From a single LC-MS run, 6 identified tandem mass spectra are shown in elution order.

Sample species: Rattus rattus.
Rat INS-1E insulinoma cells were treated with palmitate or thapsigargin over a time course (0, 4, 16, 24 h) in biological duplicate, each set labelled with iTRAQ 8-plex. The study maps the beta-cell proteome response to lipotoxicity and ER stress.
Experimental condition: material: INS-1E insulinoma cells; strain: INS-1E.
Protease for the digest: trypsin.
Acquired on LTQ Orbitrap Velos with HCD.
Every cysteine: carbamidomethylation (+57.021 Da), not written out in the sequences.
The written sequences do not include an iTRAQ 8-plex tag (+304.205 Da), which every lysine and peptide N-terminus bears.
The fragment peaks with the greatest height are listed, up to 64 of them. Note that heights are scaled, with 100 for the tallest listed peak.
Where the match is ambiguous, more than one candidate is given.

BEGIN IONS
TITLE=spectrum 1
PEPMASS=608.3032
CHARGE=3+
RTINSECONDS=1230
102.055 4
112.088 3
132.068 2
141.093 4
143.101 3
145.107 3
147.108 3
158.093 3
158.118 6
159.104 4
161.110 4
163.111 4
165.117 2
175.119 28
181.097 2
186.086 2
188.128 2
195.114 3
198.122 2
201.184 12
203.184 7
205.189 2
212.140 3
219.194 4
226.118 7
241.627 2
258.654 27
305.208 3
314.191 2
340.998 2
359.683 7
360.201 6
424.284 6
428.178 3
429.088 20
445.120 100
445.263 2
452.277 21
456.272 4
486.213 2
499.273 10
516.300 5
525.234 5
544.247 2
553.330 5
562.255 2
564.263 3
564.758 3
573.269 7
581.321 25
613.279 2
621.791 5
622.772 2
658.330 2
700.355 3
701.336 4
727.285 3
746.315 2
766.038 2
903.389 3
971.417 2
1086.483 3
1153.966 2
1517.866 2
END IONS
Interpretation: FEPPQSDSDGQRR
Confidence: very high, 99%
Other possibilities: none found
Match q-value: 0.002
Peak labels: y1 = 175.119; y4 = 516.300; y4^2 = 258.654; y6^2 = 359.683; y10^2 = 573.269; y11^2 = 621.791; b1 = 452.277; b2 = 581.321; y1-NH3 = 158.093; y2-NH3 = 314.191; y4-NH3 = 499.273; y6-H2O = 700.355; y6-NH3 = 701.336; y8-NH3 = 903.389; y10-H2O^2 = 564.263; y10-NH3^2 = 564.758; y11-NH3^2 = 613.279; a1 = 424.284; a2 = 553.330; PQSD internal = 428.178; PPQSD internal = 525.234; imm. E = 102.055; imm. R-NH3 = 112.088; whole tag = 305.208

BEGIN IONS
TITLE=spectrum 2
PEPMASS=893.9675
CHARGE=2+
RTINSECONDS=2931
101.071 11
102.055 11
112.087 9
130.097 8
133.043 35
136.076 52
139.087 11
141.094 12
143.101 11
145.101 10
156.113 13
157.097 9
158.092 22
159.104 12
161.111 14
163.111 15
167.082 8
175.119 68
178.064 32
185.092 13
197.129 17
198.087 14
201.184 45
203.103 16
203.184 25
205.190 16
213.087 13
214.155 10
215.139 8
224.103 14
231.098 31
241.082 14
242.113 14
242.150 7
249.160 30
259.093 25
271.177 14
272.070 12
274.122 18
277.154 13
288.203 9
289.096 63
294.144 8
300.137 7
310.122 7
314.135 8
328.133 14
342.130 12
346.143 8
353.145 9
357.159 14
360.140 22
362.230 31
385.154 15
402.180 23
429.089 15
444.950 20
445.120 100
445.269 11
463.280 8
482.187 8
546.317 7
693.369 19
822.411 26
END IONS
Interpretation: GTTEEICQIYLR
Confidence: very high, 99%
Other possibilities: none found
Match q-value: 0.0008
Peak labels: y1 = 175.119; y2 = 288.203; b1 = 362.230; b2 = 463.280; b4 = 693.369; b5 = 822.411; y1-NH3 = 158.092; y2-NH3 = 271.177; b2-H2O = 445.269; b3-H2O = 546.317; TEE-H2O internal = 342.130; TEE internal = 360.140; ICQ internal = 402.180; imm. Q = 101.071; imm. E = 102.055; imm. R-NH3 = 112.087; imm. C(cam) = 133.043; imm. Y = 136.076

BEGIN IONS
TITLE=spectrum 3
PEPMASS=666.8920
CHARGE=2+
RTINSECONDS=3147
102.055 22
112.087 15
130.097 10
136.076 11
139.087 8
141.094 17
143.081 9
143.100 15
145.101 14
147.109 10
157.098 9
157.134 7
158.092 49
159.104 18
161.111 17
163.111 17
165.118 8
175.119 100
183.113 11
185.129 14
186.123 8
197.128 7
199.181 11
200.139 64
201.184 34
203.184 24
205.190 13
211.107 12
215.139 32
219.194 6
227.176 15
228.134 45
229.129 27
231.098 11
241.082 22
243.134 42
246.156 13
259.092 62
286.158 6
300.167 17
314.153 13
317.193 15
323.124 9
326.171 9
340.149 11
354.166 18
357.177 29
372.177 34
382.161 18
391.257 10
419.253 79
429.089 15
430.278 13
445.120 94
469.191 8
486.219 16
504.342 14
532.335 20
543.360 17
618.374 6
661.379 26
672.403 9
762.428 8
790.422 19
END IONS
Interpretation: NIEEILAAR
Confidence: very high, 99%
Other possibilities: none found
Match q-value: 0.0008
Peak labels: y1 = 175.119; y2 = 246.156; y3 = 317.193; y4 = 430.278; y5 = 543.360; y6 = 672.403; b1 = 419.253; b2 = 532.335; b3 = 661.379; b4 = 790.422; y1-NH3 = 158.092; y2-NH3 = 229.129; y3-NH3 = 300.167; a1 = 391.257; a2 = 504.342; a4 = 762.428; IEE-H2O internal = 354.166; IEE internal = 372.177; imm. E = 102.055; imm. R-NH3 = 112.087

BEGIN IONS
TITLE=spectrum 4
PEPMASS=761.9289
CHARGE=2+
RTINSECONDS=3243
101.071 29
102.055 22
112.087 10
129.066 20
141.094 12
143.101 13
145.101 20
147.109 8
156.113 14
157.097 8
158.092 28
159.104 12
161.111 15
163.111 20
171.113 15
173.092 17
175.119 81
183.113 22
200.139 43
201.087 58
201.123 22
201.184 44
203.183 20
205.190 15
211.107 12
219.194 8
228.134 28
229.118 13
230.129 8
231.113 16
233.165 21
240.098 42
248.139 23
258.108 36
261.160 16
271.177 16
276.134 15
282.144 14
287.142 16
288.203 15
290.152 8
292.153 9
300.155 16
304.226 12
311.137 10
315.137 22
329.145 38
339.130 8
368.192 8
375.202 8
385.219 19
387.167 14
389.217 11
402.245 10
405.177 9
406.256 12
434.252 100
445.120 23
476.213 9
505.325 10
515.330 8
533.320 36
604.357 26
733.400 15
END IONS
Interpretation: EVAEQFLNIR
Confidence: very high, 99%
Other possibilities: none found
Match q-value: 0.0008
Peak labels: y1 = 175.119; y2 = 288.203; y3 = 402.245; y4 = 515.330; b1 = 434.252; b2 = 533.320; b3 = 604.357; b4 = 733.400; y1-NH3 = 158.092; y2-NH3 = 271.177; y3-NH3 = 385.219; a1 = 406.256; a2 = 505.325; VAE-H2O internal = 282.144; VAE internal = 300.155; AEQ-H2O internal = 311.137; AEQ internal = 329.145; FLN internal = 375.202; EQF-H2O internal = 387.167; QFL internal = 389.217; EQF internal = 405.177; AEQF internal = 476.213; imm. Q = 101.071; imm. E = 102.055; imm. R-NH3 = 112.087

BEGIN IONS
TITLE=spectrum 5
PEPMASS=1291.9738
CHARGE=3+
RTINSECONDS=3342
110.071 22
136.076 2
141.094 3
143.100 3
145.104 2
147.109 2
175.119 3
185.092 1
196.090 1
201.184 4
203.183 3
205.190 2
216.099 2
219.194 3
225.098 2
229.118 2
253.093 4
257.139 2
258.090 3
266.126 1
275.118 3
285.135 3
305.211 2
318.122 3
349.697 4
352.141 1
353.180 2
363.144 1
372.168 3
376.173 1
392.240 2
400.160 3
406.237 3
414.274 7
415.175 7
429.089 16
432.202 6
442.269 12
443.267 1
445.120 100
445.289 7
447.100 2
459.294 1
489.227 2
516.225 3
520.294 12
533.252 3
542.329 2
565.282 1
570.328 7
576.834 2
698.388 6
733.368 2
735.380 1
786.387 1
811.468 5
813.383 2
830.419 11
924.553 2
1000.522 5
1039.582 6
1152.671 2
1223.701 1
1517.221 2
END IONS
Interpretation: HQQLLDLAQDHFSSVSQVYEEDAVPSITPCR
Confidence: high, 90%
Other possibilities: none found
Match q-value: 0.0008
Peak labels: y1 = 175.119; y3 = 432.202; y4 = 533.252; y6 = 733.368; y7 = 830.419; y9 = 1000.522; b1 = 442.269; b2 = 570.328; b3 = 698.388; b3^2 = 349.697; b4 = 811.468; b4^2 = 406.237; b5 = 924.553; b6 = 1039.582; b6^2 = 520.294; b7 = 1152.671; b7^2 = 576.834; b8 = 1223.701; y2-NH3 = 318.122; y3-NH3 = 415.175; y4-NH3 = 516.225; y7-NH3 = 813.383; a1 = 414.274; a2 = 542.329; PS internal = 185.092; SQ internal = 216.099; DH-CO internal = 225.098; LD internal = 229.118; DH internal = 253.093; HF-CO internal = 257.139; PC internal = 258.090; HF internal = 285.135; HFS internal = 372.168; DHF internal = 400.160; imm. H = 110.071; imm. Y = 136.076; whole tag = 305.211; b1 isotope = 443.267

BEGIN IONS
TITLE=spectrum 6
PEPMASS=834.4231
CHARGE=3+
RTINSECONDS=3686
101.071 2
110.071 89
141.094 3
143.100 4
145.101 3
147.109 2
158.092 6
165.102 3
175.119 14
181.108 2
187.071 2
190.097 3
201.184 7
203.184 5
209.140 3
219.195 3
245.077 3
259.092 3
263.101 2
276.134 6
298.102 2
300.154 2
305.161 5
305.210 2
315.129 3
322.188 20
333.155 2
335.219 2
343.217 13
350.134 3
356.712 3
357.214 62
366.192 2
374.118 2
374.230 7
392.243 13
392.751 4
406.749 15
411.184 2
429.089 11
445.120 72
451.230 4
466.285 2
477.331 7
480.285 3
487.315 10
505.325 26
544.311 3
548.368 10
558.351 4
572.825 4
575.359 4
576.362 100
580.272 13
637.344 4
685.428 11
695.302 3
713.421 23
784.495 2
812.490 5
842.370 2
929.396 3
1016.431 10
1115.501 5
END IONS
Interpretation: SLAHVFQGELVSSFDEEFR
Confidence: very high, 99%
Other possibilities: none found
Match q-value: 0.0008
Peak labels: y1 = 175.119; y2 = 322.188; y3 = 451.230; y4 = 580.272; y5 = 695.302; y6 = 842.370; y7 = 929.396; y8 = 1016.431; y9 = 1115.501; b1 = 392.243; b2 = 505.325; b3 = 576.362; b4 = 713.421; b4^2 = 357.214; b5 = 812.490; b5^2 = 406.749; b6^2 = 480.285; b7^2 = 544.311; b8^2 = 572.825; b9^2 = 637.344; y1-NH3 = 158.092; y2-NH3 = 305.161; b2-H2O = 487.315; b3-H2O = 558.351; a2 = 477.331; a3 = 548.368; a4 = 685.428; a5 = 784.495; GE internal = 187.071; DE internal = 245.077; EE internal = 259.092; FD internal = 263.101; FQ internal = 276.134; GEL internal = 300.154; QGE internal = 315.129; FQG internal = 333.155; SFD internal = 350.134; DEE internal = 374.118; imm. Q = 101.071; imm. H = 110.071; whole tag = 305.210